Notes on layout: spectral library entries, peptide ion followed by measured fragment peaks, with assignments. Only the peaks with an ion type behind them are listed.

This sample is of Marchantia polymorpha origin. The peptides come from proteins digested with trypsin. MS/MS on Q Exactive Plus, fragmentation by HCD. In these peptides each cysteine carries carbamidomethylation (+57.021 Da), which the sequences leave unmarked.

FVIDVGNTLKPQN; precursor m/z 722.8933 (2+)
(120.0806 100) [immonium F]
(201.1227 10) [int(ID-CO)]
(219.1484 100) [a2]
(226.1177 28) [int(PQ)]
(229.1176 17) [int(ID)]
(247.1433 97) [b2]
(273.1182 12) [int(GNT)]
(328.1862 17) [int(VID)]
(358.1705 69) [y3]
(386.2034 18) [int(GNTL)]
(475.2545 34) [b4]
(486.2660 34) [y4]
(599.3534 9) [y5]
(700.3970 9) [y6]
(814.4388 10) [y7]
(854.4364 11) [y8-NH3]
(871.4598 49) [y8]
(970.5272 17) [y9]
(1085.5566 26) [y10]
(1198.6379 18) [y11]
Conf.: confident

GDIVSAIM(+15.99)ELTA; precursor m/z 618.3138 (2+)
(173.0547 10) [b2]
(173.0912 15) [y2-H2O]
(187.1065 6) [int(VS)]
(191.1018 91) [y2]
(215.1382 11) [int(LT)]
(258.1440 24) [a3]
(261.1253 9) [int(IM(+15.99))]
(272.1588 9) [int(SAI)]
(277.0841 39) [int(M(+15.99)E)]
(286.1386 100) [b3]
(357.2108 10) [a4]
(371.2278 6) [int(IVSA)]
(385.2063 13) [b4]
(390.1675 49) [int(IM(+15.99)E)]
(419.1936 18) [int(SAIM(+15.99))]
(461.2063 11) [int(AIM(+15.99)E)]
(491.2120 10) [int(M(+15.99)ELT)]
(503.2512 8) [int(IM(+15.99)EL)]
(525.2621 10) [b6-H2O]
(543.2759 16) [b6]
(562.2471 7) [y5-H2O]
(580.2605 7) [y5]
(656.3588 7) [b7]
(675.3284 9) [y6-H2O]
(932.4348 8) [b9]
Conf.: confident

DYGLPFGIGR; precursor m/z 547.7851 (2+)
(120.0806 4) [immonium F]
(136.0753 8) [immonium Y]
(175.1185 5) [y1]
(215.1120 2) [y2-NH3]
(217.1323 2) [int(PF-CO)]
(232.1397 4) [y2]
(245.1272 2) [int(PF)]
(251.1018 37) [a2]
(279.0968 32) [b2]
(302.1499 2) [int(PFG)]
(318.1057 1) [b3-H2O]
(323.6862 11) [y6²⁺]
(336.1179 56) [b3]
(345.2231 3) [y3]
(402.2441 5) [y4]
(415.2320 1) [int(GLPF)]
(421.2053 3) [a4]
(449.2008 3) [b4]
(629.3409 4) [y6-NH3]
(646.3651 100) [y6]
(759.4526 2) [y7]
(816.4703 22) [y8]
Conf.: confident

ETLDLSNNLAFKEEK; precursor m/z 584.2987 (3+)
(102.0553 20) [a1]
(120.0807 30) [immonium F]
(129.1021 43) [y1-H2O]
(130.0862 17) [y1-NH3]
(147.1124 33) [y1]
(173.1280 18) [int(LS-CO)]
(201.1230 53) [int(LS)]
(202.0821 20) [int(SN)]
(203.1016 25) [y3²⁺]
(213.0867 36) [b2-H2O]
(229.1174 44) [int(LD)]
(231.0970 19) [b2]
(276.1540 24) [y2]
(441.1979 32) [b4-H2O]
(546.7896 20) [y9²⁺]
(590.3024 85) [y10²⁺]
(646.8441 52) [y11²⁺]
(680.3594 30) [y5]
(704.3619 100) [y12²⁺]
(751.3959 58) [y6]
(752.3887 17) [y13-NH3²⁺]
(760.9008 23) [y13²⁺]
Conf.: confident

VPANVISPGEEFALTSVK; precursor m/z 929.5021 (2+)
(120.0806 11) [immonium F]
(147.1122 10) [y1]
(169.0965 8) [int(PA)]
(169.1332 17) [a2]
(197.1279 24) [b2]
(268.1650 13) [b3]
(283.1393 31) [int(PAN)]
(333.2125 10) [y3]
(354.2126 23) [a4]
(365.1811 12) [b4-NH3]
(382.2075 100) [b4]
(434.2593 14) [y4]
(453.2809 45) [a5]
(464.2491 13) [b5-NH3]
(481.2756 61) [b5]
(495.2917 30) [int(PANVI)]
(566.3666 11) [a6]
(577.3339 12) [b6-NH3]
(582.3232 9) [int(PANVIS)]
(594.3588 27) [b6]
(663.3813 11) [b7-H2O]
(681.3912 15) [b7]
(879.9622 11) [y17²⁺]
(1080.5627 10) [y10]
(1177.6078 98) [y11]
(1264.6393 100) [y12]
(1377.7229 71) [y13]
(1476.7908 13) [y14]
(1661.8772 11) [y16]
Conf.: confident